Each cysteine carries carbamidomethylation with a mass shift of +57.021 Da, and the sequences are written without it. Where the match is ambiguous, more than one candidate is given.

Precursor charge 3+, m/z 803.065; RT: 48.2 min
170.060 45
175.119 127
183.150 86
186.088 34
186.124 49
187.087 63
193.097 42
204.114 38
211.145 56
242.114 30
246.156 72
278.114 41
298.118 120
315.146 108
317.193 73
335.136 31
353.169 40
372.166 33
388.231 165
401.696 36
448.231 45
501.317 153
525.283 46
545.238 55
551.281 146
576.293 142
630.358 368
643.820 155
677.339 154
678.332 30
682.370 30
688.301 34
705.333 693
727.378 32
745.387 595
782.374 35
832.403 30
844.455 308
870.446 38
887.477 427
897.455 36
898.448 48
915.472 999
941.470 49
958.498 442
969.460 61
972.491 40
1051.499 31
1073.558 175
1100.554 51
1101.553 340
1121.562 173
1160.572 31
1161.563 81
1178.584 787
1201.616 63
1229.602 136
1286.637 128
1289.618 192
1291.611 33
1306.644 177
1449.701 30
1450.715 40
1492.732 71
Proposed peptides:
* RYGAQEPLWQGYNVDEIAAAR (0.99)
Mods: none
Share of listed intensity explained: 91%
Bonds covered: 17 of 20
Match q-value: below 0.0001
Species: Gibberella zeae
Fragment annotation:
170.060 45 ?
175.119 127 y1
183.150 86 internal PL-CO
186.088 34 internal QG
186.124 49 ?
187.087 63 ?
193.097 42 ?
204.114 38 ?
211.145 56 internal PL
242.114 30 ?
246.156 72 y2
278.114 41 internal YN
298.118 120 ?
315.146 108 internal WQ
317.193 73 y3
335.136 31 internal GYN
353.169 40 b6^2+
372.166 33 internal WQG
388.231 165 y4
401.696 36 b7^2+
448.231 45 b4
501.317 153 y5
525.283 46 internal PLWQ
545.238 55 ?
551.281 146 b9^2+
576.293 142 b5
630.358 368 y6
643.820 155 b11^2+
677.339 154 a6
678.332 30 ?
682.370 30 ?
688.301 34 b6-NH3
705.333 693 b6
727.378 32 y7-H2O
745.387 595 y7
782.374 35 b13^2+
832.403 30 ?
844.455 308 y8
870.446 38 ?
887.477 427 a8
897.455 36 b8-H2O
898.448 48 b8-NH3
915.472 999 b8
941.470 49 y9-NH3
958.498 442 y9
969.460 61 ?
972.491 40 ?
1051.499 31 ?
1073.558 175 a9
1100.554 51 ?
1101.553 340 b9
1121.562 173 y10
1160.572 31 y11-H2O
1161.563 81 y11-NH3
1178.584 787 y11
1201.616 63 a10
1229.602 136 b10
1286.637 128 b11
1289.618 192 y12-NH3
1291.611 33 ?
1306.644 177 y12
1449.701 30 b12
1450.715 40 b12 13C
1492.732 71 y13

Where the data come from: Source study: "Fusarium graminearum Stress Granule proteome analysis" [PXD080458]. The sample derives from Fusarium graminearum. The sample: extract: stress granule-enriched fraction. The digestion used trypsin. Analysis was carried out on Q Exactive.